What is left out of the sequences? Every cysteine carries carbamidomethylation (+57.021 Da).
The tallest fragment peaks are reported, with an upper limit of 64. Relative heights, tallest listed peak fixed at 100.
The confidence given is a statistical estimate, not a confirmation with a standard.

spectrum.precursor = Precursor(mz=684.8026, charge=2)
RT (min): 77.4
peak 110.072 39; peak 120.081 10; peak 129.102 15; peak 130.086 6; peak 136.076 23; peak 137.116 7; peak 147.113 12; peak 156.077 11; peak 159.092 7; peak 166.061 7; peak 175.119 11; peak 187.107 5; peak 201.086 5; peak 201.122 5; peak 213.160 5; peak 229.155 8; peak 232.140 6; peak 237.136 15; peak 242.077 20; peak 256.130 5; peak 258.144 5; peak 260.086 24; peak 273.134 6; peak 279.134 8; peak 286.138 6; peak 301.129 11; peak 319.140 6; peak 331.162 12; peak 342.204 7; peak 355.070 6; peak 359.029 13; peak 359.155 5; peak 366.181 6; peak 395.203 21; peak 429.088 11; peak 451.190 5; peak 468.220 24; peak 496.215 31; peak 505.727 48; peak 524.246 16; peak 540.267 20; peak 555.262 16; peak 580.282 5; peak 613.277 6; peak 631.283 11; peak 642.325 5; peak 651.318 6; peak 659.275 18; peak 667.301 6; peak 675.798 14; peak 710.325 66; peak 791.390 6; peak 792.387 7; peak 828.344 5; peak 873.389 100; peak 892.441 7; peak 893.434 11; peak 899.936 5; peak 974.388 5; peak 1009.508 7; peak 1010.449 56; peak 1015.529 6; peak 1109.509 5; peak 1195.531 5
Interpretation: GSDVHYWEYGR
Est. probability: 0.99
Chemical formula: C62H81N17O19
Calculated mass: 1367.5895 Da
Intensity explained: 68%
Neutral mass: 1367.591 Da
Ions assigned:
peak 110.072 39 = immonium H; peak 120.081 10 = ?; peak 129.102 15 = ?; peak 130.086 6 = ?; peak 136.076 23 = immonium Y; peak 137.116 7 = ?; peak 147.113 12 = ?; peak 156.077 11 = ?; peak 159.092 7 = immonium W; peak 166.061 7 = ?; peak 175.119 11 = y1; peak 187.107 5 = ?; peak 201.086 5 = ?; peak 201.122 5 = ?; peak 213.160 5 = ?; peak 229.155 8 = ?; peak 232.140 6 = y2; peak 237.136 15 = internal VH; peak 242.077 20 = b3-18; peak 256.130 5 = ?; peak 258.144 5 = ?; peak 260.086 24 = b3; peak 273.134 6 = internal HY-28; peak 279.134 8 = ?; peak 286.138 6 = ?; peak 301.129 11 = internal HY; peak 319.140 6 = ?; peak 331.162 12 = a4; peak 342.204 7 = ?; peak 355.070 6 = ?; peak 359.029 13 = ?; peak 359.155 5 = b4; peak 366.181 6 = ?; peak 395.203 21 = y3; peak 429.088 11 = ?; peak 451.190 5 = ?; peak 468.220 24 = a5; peak 496.215 31 = b5; peak 505.727 48 = y7^2; peak 524.246 16 = y4; peak 540.267 20 = ?; peak 555.262 16 = y8^2; peak 580.282 5 = ?; peak 613.277 6 = ?; peak 631.283 11 = a6; peak 642.325 5 = ?; peak 651.318 6 = ?; peak 659.275 18 = b6; peak 667.301 6 = ?; peak 675.798 14 = p-18^2; peak 710.325 66 = y5; peak 791.390 6 = ?; peak 792.387 7 = ?; peak 828.344 5 = ?; peak 873.389 100 = y6; peak 892.441 7 = ?; peak 893.434 11 = ?; peak 899.936 5 = ?; peak 974.388 5 = ?; peak 1009.508 7 = ?; peak 1010.449 56 = y7; peak 1015.529 6 = ?; peak 1109.509 5 = y8; peak 1195.531 5 = ?

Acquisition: This one is from Homo sapiens. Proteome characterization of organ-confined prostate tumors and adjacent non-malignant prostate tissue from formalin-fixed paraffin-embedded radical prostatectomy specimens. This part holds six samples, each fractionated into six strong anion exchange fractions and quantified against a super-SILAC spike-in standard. Fragmentation used: HCD.